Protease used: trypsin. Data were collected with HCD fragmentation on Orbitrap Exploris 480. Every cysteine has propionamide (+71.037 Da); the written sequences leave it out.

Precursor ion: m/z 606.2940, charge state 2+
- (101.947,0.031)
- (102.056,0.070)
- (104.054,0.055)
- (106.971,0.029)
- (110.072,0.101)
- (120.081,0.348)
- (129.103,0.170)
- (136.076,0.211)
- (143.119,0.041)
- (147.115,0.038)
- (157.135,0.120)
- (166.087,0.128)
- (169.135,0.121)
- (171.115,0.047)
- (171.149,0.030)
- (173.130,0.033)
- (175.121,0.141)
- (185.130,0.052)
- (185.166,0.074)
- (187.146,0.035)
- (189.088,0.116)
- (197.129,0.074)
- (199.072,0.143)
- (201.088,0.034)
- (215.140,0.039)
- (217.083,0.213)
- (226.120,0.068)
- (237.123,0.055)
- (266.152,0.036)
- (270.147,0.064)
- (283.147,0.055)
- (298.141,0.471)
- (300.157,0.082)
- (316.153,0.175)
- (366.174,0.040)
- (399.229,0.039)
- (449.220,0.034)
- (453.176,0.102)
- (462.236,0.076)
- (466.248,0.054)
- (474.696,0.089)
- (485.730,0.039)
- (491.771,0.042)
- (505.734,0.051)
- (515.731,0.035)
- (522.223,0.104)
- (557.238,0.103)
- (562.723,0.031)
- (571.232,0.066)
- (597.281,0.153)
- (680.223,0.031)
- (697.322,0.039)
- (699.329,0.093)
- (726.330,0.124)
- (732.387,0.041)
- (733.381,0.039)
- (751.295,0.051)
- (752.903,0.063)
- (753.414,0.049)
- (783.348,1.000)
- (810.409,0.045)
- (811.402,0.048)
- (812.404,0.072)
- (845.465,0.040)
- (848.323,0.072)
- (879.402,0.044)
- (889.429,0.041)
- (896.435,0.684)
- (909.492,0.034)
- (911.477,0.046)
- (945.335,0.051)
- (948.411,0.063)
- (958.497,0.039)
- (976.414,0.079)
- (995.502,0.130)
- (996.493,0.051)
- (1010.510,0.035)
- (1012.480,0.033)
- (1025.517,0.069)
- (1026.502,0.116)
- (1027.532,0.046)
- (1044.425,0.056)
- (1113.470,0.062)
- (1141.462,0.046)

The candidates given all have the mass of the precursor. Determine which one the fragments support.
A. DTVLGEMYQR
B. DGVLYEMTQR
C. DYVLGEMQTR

Answer: A, DTVLGEMYQR. Matched ions (b and y): 9 for A, 1 for B and 1 for C.

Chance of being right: 99%
Peaks accounted for:
| m/z | ion |
|---|---|
| 102.056 | E immonium |
| 104.054 | M immonium |
| 136.076 | Y immonium |
| 143.119 | int LG-CO |
| 171.115 | int LG |
| 175.121 | y1+ |
| 189.088 | a2+ |
| 199.072 | b2-H2O+ |
| 217.083 | b2+ |
| 298.141 | b3-H2O+ |
| 316.153 | b3+ |
| 449.220 | y3-NH3+ |
| 466.248 | y3+ |
| 597.281 | y4+ |
| 726.330 | y5+ |
| 783.348 | y6+ |
| 879.402 | y7-NH3+ |
| 896.435 | y7+ |
| 995.502 | y8+ |
Probable co-eluting peptide: ALDVLETEYR, 2+, precursor 604.82. Ions: b2+ 185.130, b3+ 300.157, b4+ 399.229, y5+ 697.322, y6+ 810.409